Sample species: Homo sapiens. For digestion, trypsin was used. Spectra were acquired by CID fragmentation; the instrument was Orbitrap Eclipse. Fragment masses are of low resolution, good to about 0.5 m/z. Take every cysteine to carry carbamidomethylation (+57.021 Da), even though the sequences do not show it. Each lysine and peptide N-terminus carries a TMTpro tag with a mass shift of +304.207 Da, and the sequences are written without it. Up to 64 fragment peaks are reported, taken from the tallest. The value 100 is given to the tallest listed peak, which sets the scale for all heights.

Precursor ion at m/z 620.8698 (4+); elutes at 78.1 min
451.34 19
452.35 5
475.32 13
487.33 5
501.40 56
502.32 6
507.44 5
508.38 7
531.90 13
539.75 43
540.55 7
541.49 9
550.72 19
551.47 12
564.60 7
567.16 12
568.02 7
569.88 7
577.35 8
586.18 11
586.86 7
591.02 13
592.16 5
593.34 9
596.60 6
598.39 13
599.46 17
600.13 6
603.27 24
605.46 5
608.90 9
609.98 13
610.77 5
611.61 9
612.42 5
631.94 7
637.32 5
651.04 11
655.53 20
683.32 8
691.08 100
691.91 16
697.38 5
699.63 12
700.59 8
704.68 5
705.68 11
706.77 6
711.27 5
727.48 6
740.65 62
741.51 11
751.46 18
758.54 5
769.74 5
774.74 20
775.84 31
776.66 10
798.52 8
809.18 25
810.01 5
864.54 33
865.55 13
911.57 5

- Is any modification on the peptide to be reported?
  No.

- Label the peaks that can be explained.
  y6 2+ at 541.49, y8 2+ at 655.53, y9 2+ at 691.08, y10 2+ at 740.65, y11 2+ at 809.18, y11 3+ at 539.75, y15 3+ at 683.32, b4 at 751.46, b5 at 864.54, b6 2+ at 501.40, b9 2+ at 651.04

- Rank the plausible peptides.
  ELFGIHVAEVTYKPLR
Match confidence: 99%

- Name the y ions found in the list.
  y6, y8, y9, y10, y11 and y15.

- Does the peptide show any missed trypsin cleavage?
  It has none.

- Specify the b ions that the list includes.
  b4, b5, b6 and b9.

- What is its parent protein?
  Cytosolic iron-sulfur assembly component 3 (CIAO3, Q9H6Q4), residues 330 to 345.